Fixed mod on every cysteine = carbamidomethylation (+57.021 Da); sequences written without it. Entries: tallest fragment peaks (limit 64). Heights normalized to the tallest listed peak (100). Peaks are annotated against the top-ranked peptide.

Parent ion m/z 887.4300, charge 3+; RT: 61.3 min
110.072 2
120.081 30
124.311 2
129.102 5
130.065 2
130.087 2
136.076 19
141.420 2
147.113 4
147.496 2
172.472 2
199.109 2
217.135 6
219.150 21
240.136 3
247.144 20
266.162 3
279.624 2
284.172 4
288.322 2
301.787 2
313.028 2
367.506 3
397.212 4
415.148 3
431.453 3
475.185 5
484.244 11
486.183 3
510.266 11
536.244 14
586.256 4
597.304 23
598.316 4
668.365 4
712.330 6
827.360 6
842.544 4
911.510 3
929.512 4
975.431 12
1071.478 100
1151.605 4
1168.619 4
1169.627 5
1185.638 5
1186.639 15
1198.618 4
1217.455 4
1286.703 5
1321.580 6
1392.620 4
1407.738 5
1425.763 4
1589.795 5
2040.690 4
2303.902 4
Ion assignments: 147.113 (y1) | 284.172 (y2) | 510.266 (y4) | 597.304 (y5) | 712.330 (y6) | 827.360 (y7) | 1071.478 (y9) | 536.244 (y9^2+) | 1321.580 (y11) | 1392.620 (y12) | 247.144 (b2) | 1168.619 (b12) | 1425.763 (b15) | 129.102 (y1-H2O) | 130.087 (y1-NH3) | 266.162 (y2-H2O) | 1151.605 (b12-NH3) | 1407.738 (b15-H2O) | 219.150 (a2) | 415.148 (DDSP internal) | 475.185 (PFDD internal) | 110.072 (imm(H)) | 120.081 (imm(F)) | 136.076 (imm(Y)) | 1169.627 (b12 isotope)
First choice: FVLSGNLHGGSVVASYPFDDSPEHK with an M+1 precursor, probable
Mods: none | Chemical formula: C120H175N31O38 | Calculated mass: 2658.2714 Da | From protein: Carboxypeptidase D (CPD, O75976) | Residues: 250-274 | Protein's organism: Homo sapiens | Precursor neutral mass: 2659.268 Da (M+1 peak)

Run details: The biological material was derived from Homo sapiens. The protease used was trypsin. The spectra were recorded with HCD fragmentation.